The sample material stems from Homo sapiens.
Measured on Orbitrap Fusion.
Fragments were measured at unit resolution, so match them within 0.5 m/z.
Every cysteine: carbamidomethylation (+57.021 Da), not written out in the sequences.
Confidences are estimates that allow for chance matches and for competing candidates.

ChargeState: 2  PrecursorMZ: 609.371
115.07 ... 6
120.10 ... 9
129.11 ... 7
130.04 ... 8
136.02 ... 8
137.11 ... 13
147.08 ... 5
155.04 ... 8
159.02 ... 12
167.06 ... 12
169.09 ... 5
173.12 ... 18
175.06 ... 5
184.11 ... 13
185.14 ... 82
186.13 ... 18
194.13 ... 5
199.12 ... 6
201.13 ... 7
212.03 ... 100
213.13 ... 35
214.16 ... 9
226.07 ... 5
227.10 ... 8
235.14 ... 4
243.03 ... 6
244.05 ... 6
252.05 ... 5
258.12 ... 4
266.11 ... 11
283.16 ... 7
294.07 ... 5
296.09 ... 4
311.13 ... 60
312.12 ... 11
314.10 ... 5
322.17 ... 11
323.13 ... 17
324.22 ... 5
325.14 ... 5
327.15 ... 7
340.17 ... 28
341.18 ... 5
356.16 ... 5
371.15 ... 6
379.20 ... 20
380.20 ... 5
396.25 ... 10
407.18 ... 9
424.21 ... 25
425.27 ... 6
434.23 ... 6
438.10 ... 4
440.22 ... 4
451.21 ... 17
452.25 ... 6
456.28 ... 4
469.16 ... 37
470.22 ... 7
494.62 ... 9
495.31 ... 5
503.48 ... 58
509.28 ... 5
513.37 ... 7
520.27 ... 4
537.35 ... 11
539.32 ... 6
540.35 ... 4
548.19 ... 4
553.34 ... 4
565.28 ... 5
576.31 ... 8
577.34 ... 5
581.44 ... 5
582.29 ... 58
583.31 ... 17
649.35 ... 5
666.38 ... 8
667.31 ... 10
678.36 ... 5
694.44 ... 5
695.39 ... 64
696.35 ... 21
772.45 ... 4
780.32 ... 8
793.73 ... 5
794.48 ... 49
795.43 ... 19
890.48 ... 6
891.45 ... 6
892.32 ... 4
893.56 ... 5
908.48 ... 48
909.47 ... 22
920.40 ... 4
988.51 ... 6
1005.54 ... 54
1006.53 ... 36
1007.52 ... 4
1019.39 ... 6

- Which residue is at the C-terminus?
  That is lysine (K).

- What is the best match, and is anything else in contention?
  IVPNVLLEQGK[+8.0142]
Certainty: high, 99%

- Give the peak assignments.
  212.03 is y2, 185.14 is a2, 695.39 is y6, 503.48 is y9++, 582.29 is y5, 1005.54 is y9, 794.48 is y7, 908.48 is y8, 469.16 is y4, 340.17 is y3, 424.21 is b4, 909.47 is y8 isotope, 696.35 is y6 isotope, 795.43 is y7 isotope, 451.21 is y4-H2O, 323.13 is y3-NH3, 583.31 is y5 isotope, 137.11 is y1-H2O, 322.17 is y3-H2O, 396.25 is a4, 407.18 is b4-NH3, 155.04 is y1, 470.22 is y4 isotope, 890.48 is y8-H2O, 425.27 is b4 isotope, 678.36 is y6-NH3, 495.31 is a5, 194.13 is y2-H2O, 565.28 is y5-NH3

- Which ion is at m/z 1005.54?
  m/z 1005.54 represents y9, namely the last 9 residues (PNVLLEQGK), charge 1+.

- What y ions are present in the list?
  y1, y2, y3, y4, y5, y6, y7, y8 and y9.

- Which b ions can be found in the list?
  b4.